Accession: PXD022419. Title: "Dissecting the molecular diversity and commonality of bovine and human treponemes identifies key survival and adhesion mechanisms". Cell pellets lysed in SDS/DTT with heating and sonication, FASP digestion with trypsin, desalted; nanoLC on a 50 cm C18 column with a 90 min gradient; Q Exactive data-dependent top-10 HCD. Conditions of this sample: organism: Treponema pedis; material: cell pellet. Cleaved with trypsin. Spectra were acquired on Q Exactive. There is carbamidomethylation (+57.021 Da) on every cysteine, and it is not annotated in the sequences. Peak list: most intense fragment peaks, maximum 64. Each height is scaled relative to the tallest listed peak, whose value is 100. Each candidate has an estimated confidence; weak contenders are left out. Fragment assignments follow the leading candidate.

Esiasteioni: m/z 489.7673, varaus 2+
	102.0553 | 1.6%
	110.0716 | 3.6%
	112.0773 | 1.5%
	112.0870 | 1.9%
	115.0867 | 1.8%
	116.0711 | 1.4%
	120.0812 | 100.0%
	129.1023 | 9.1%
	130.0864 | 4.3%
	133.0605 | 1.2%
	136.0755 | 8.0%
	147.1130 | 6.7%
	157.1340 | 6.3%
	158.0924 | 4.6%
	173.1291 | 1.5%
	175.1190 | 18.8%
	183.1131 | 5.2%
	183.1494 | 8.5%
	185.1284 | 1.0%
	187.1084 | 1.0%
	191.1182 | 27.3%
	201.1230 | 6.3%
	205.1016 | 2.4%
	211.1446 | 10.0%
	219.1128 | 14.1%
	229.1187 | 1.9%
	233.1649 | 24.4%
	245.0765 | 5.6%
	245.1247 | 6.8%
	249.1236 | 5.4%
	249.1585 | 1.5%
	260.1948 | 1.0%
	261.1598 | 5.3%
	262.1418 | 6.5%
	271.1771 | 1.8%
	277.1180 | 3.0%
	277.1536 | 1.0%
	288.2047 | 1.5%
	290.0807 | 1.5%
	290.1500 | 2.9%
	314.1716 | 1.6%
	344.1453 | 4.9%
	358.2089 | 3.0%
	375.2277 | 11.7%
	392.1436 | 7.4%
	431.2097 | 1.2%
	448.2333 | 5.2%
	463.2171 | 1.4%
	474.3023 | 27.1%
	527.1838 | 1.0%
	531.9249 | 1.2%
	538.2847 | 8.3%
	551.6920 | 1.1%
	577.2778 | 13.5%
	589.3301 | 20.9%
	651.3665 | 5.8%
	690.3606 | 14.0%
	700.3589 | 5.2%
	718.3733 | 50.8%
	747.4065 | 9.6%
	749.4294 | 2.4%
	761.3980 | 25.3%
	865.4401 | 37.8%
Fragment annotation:
147.1130 y1
865.4401 y7
261.1598 b2
589.3301 b5
718.3733 b6
129.1023 y1-H2O
130.0864 y1-NH3
700.3589 b6-H2O
233.1649 a2
102.0553 immonium E
120.0812 immonium F
Candidates:
#1 IFKEAENK [90%]
Chemical formula: C44H71N11O14
Theoretical neutral mass: 977.5182 Da
Share of listed intensity explained: 46%
Backbone bonds with an ion: 5 of 7
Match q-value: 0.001
Neutral mass: 977.520 Da
Order taken from the database: K3-A5